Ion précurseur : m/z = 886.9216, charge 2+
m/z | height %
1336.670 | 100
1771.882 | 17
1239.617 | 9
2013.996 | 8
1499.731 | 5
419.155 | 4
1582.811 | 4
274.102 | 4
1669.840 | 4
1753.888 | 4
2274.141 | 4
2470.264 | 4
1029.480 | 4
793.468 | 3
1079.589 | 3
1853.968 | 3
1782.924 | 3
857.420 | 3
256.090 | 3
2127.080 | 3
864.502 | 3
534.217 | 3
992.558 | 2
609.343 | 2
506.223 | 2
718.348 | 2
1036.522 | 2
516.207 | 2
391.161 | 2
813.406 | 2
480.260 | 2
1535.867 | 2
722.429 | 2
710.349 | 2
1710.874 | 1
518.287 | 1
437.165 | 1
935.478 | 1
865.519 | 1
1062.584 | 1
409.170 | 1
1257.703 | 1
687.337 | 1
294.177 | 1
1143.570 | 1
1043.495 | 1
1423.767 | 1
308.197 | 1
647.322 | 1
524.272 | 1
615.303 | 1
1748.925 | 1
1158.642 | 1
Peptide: DASYPPITDWFWFK
Estimated probability: 0.99
Not ruled out: -
Calculated mass: 1771.8246 Da | Error: +2.3 ppm | Backbone bonds with an ion: 7 of 13 | Taxon: Mus musculus | Cleavage: one end was not made by the enzyme
Peak assignments:
294.177 y2
480.260 y3
813.406 y5
1029.480 y7
1239.617 y9
1336.670 y10
1499.731 y11
274.102 b3
437.165 b4
534.217 b5
256.090 b3-H2O
419.155 b4-H2O
516.207 b5-H2O
409.170 a4
506.223 a5
308.197 int(PPI)
524.272 int(PPITD)
710.349 int(PPITDW)

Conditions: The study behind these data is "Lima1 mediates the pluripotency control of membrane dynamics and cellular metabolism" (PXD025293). Taxon: Mus musculus. Conditions of this sample: treatment: proximity-dependent biotinylation of Lima1 interactors; extract: anti-biotin antibody enrichment of biotinylated peptides. Protein cleavage by trypsin. Note that the instrument was timsTOF Pro. Note that fragments of known charge are reported as if singly charged.